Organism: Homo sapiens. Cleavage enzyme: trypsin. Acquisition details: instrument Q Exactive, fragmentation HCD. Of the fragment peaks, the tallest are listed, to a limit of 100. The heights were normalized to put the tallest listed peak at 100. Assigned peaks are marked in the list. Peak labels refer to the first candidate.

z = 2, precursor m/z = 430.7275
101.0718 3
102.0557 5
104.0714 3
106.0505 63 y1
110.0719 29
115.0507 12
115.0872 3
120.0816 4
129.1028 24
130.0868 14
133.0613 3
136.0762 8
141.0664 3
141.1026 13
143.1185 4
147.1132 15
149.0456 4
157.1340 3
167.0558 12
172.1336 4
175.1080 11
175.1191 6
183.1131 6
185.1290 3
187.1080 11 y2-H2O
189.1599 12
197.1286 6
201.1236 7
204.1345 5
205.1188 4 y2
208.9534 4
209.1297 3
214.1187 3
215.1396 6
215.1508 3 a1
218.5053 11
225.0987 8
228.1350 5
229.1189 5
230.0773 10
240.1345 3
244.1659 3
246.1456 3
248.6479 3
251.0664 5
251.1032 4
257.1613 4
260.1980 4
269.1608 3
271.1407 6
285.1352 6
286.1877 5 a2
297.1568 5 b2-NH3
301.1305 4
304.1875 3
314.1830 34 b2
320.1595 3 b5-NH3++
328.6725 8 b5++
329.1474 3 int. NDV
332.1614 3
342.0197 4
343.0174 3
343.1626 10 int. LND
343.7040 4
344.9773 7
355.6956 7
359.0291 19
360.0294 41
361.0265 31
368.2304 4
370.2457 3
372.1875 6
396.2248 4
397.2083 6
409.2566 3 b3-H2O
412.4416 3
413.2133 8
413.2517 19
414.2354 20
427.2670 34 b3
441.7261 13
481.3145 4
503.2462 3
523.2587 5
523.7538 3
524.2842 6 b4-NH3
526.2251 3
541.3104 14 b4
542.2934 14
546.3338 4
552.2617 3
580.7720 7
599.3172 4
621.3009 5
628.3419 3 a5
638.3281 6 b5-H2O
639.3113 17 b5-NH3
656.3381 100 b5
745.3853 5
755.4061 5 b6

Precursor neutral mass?
Applying (m/z − 1.00728) × 2 yields 859.440 Da.

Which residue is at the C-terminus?
Serine, symbol S.

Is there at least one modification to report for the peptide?
Yes. Mods: a diglycine remnant of ubiquitin on K1.

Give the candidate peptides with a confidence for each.
K[GG]ALNDVS
Chance of being right: 98%

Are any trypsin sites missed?
No missed sites.